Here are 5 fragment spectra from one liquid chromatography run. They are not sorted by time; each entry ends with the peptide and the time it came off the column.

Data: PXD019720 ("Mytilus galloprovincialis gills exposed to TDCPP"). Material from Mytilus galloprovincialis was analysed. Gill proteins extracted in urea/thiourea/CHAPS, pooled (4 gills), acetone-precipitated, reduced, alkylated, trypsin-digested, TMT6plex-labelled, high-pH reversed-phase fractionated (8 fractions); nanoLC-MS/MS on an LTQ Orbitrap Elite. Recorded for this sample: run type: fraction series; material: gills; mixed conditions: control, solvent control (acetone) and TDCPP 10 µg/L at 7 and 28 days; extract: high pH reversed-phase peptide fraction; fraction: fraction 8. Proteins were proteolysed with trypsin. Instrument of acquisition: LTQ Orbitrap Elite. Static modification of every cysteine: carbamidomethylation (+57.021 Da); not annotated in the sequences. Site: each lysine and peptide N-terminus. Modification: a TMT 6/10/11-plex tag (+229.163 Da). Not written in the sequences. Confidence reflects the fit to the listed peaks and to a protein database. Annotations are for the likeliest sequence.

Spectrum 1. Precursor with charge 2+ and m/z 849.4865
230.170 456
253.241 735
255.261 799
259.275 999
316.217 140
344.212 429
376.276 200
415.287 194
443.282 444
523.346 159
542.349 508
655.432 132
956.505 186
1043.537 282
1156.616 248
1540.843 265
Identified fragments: 230.170 is cleaved tag, 316.217 is a1+, 344.212 is b1+, 376.276 is y1+, 415.287 is a2+, 443.282 is b2+, 523.346 is y2+, 542.349 is b3+, 655.432 is b4+, 956.505 is y7+, 1043.537 is y8+, 1156.616 is y9+
Likeliest peptide: NVVLSGGSTMFK
Match confidence: 99%
Next best: none
RT (min): 134.2

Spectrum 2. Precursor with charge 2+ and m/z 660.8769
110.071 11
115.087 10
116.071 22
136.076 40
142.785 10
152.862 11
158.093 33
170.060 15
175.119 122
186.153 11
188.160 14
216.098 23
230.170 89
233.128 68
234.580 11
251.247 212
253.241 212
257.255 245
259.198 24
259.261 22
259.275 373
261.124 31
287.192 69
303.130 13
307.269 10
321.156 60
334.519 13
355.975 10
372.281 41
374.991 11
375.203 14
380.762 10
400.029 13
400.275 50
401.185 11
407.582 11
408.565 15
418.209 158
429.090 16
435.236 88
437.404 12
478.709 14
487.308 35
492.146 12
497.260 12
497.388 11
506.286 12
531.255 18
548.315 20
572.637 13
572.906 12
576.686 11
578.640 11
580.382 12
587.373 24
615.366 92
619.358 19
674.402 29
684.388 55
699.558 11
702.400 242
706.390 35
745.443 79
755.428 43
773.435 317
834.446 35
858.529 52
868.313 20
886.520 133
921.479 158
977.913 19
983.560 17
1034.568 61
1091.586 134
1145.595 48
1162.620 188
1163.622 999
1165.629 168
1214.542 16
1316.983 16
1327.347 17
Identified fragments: 136.076 is Y immonium, 158.093 is y1-NH3+, 175.119 is y1+, 230.170 is cleaved tag, 259.198 is a1+, 287.192 is b1+, 303.130 is int SQS, 321.156 is y2-NH3+, 372.281 is a2+, 400.275 is b2+, 418.209 is y3-NH3+, 435.236 is y3+, 487.308 is b3+, 548.315 is y4+, 587.373 is a4+, 615.366 is b4+, 619.358 is y5+, 674.402 is a5+, 684.388 is b5-H2O+, 702.400 is b5+, 706.390 is y6+, 745.443 is a6+, 755.428 is b6-H2O+, 773.435 is b6+, 834.446 is y7+, 858.529 is a7+, 886.520 is b7+, 921.479 is y8+, 1034.568 is y9+
Likeliest peptide: GISQSALPYR
Match confidence: 99%
Next best: none
RT (min): 92.3

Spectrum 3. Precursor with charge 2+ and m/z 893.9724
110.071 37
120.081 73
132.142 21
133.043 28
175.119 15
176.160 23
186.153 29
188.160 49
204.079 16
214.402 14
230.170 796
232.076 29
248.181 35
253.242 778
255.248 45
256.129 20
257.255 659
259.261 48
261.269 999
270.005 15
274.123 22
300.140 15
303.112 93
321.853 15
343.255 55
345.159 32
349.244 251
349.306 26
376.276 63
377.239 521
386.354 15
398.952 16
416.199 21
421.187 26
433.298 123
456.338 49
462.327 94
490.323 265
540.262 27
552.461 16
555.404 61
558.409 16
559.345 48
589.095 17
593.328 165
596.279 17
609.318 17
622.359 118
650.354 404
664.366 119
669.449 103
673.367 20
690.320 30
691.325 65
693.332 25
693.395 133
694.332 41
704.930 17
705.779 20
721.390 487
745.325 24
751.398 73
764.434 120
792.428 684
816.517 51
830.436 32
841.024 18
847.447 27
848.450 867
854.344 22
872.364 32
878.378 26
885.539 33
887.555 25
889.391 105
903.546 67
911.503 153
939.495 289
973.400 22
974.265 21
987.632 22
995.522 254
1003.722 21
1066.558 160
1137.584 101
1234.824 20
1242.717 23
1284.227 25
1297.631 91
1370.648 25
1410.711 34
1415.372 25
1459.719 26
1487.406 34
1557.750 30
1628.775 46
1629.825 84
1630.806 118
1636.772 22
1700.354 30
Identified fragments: 120.081 is F immonium, 133.043 is C(cam) immonium, 204.079 is int CA-CO, 230.170 is cleaved tag, 232.076 is int CA, 256.129 is int PSA, 274.123 is int IC, 303.112 is int CAA, 345.159 is int ICA, 349.244 is a1+, 376.276 is y1+, 377.239 is b1+, 416.199 is int ICAA, 433.298 is y2+, 462.327 is a2+, 490.323 is b2+, 593.328 is y3+, 622.359 is a3+, 650.354 is b3+, 664.366 is y4+, 693.395 is a4+, 721.390 is b4+, 751.398 is y5+, 764.434 is a5+, 792.428 is b5+, 830.436 is y6-H2O+, 848.450 is y6+, 911.503 is a6+, 939.495 is b6+, 995.522 is y7+, 1066.558 is y8+, 1137.584 is y9+, 1297.631 is y10+, 1410.711 is y11+
Likeliest peptide: FICAAFPSACGK
Match confidence: 99%
Next best: none
RT (min): 148.4

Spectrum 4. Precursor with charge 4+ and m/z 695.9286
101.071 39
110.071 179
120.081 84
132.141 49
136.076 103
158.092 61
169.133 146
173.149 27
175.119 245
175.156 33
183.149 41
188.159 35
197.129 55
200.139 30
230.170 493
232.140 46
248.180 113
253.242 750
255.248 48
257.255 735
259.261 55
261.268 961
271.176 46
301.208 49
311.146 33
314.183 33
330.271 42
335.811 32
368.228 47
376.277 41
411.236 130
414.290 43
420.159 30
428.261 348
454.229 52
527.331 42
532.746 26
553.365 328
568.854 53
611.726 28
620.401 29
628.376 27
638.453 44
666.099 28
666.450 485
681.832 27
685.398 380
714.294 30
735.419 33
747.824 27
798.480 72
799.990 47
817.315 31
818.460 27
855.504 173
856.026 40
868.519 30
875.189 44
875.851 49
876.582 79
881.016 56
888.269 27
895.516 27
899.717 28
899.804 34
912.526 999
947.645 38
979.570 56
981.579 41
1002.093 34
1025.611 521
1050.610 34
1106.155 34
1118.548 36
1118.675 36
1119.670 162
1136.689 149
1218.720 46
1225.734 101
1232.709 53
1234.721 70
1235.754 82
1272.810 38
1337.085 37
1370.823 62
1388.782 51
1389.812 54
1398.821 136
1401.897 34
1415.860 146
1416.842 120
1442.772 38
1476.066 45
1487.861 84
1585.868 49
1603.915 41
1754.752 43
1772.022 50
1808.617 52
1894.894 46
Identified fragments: 101.071 is Q immonium, 136.076 is Y immonium, 158.092 is y1-NH3+, 169.133 is int VP-CO, 175.119 is y1+, 197.129 is int VP, 230.170 is cleaved tag, 232.140 is y2+, 301.208 is b1+, 314.183 is y3-NH3+, 411.236 is y4-NH3+, 414.290 is b2+, 428.261 is y4+, 454.229 is int PLQD, 527.331 is y5+, 553.365 is b3-NH3+, 568.854 is b8++, 628.376 is y6+, 666.450 is b4-NH3+, 685.398 is y7+, 735.419 is int DVYK, 798.480 is y8+, 855.504 is y9+, 876.582 is b6-NH3+, 912.526 is y10+, 1025.611 is y11+, 1106.155 is y19++, 1118.675 is b8-H2O+, 1119.670 is b8-NH3+, 1136.689 is b8+, 1225.734 is b19++, 1235.754 is b9+, 1398.821 is b10+
Likeliest peptide: ALRLPLQDVYKIGGIGTVPVGR
Match confidence: 99%
Next best: none
RT (min): 165.1

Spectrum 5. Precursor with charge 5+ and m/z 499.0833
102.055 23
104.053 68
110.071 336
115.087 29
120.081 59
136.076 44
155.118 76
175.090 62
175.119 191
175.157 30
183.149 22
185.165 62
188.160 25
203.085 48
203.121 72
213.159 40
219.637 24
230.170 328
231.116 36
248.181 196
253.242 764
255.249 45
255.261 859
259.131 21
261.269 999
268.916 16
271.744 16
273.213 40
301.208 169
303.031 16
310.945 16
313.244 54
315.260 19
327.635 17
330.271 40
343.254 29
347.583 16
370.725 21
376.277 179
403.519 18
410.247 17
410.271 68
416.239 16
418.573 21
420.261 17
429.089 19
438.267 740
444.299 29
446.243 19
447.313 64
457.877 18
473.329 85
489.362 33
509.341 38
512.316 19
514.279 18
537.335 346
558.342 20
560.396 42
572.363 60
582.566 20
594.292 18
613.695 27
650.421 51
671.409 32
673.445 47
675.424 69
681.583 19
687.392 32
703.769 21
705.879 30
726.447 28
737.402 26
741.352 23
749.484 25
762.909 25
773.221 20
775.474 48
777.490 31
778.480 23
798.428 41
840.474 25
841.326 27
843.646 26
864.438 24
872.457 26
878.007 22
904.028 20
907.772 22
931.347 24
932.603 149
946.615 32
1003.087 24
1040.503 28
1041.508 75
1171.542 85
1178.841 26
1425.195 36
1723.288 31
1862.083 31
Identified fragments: 104.053 is M immonium, 110.071 is H immonium, 175.119 is y1+, 219.637 is b2++, 230.170 is cleaved tag, 273.213 is a1+, 301.208 is b1+, 410.271 is a2+, 420.261 is b2-H2O+, 438.267 is b2+, 509.341 is a3+, 514.279 is y14+++, 537.335 is b3+, 572.363 is y5+, 650.421 is b4+, 687.392 is y6+, 749.484 is b5+
Likeliest peptide: AHVIVMAATNRPNSIDGALRR
Match confidence: 99%
Next best: none
RT (min): 87.4